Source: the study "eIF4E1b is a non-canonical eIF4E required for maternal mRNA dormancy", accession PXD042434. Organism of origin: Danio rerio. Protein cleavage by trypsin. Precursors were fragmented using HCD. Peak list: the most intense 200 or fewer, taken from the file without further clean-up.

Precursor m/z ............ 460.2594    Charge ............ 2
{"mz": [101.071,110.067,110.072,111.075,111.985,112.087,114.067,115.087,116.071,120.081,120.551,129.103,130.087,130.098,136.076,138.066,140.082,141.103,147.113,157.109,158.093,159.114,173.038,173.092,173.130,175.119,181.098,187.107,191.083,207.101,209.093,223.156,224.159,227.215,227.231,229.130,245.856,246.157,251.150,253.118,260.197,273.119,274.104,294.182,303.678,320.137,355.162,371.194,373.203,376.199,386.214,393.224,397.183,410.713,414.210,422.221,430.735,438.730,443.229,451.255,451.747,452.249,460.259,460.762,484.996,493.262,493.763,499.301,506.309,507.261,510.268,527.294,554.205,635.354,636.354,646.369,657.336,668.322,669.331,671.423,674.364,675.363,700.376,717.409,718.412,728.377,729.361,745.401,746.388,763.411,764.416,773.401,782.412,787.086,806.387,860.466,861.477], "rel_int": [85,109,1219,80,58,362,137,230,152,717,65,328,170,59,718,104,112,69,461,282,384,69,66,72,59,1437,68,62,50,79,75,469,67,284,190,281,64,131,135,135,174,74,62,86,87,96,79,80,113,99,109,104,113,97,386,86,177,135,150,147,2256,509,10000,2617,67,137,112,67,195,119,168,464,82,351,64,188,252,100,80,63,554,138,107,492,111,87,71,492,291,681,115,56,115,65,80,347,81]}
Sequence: RQEIFAR [confident]
PTMs: none
Chemical formula: C40H66N14O11
Error: +0.8 ppm
Intensity explained: 73%
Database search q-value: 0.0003
Species: Danio rerio
Stretches of unproven order: none
Peak assignments:
- 175.12: y(1)
- 246.16: y(2)
- 393.22: y(3)
- 506.31: y(4)
- 635.35: y(5)
- 763.41: y(6)
- 414.21: b(3)
- 527.29: b(4)
- 674.36: b(5)
- 745.40: b(6)
- 373.20: b(6)(2+)
- 157.11: y(1)-H2O
- 158.09: y(1)-NH3
- 229.13: y(2)-NH3
- 376.20: y(3)-NH3
- 746.39: y(6)-NH3
- 397.18: b(3)-NH3
- 510.27: b(4)-NH3
- 657.34: b(5)-NH3
- 728.38: b(6)-NH3
- 386.21: a(3)
- 499.30: a(4)
- 646.37: a(5)
- 717.41: a(6)
- 451.26: p-H2O(2+)
- 451.75: p-NH3(2+)
- 460.26: p(2+)
- 371.19: internal QEI
- 101.07: immonium Q
- 112.09: immonium R-NH3
- 120.08: immonium F
- 452.25: p-NH3(2+) 13C
- 460.76: p(2+) 13C
- 636.35: y(5) 13C
- 675.36: b(5) 13C
- 718.41: a(6) 13C
- 764.42: y(6) 13C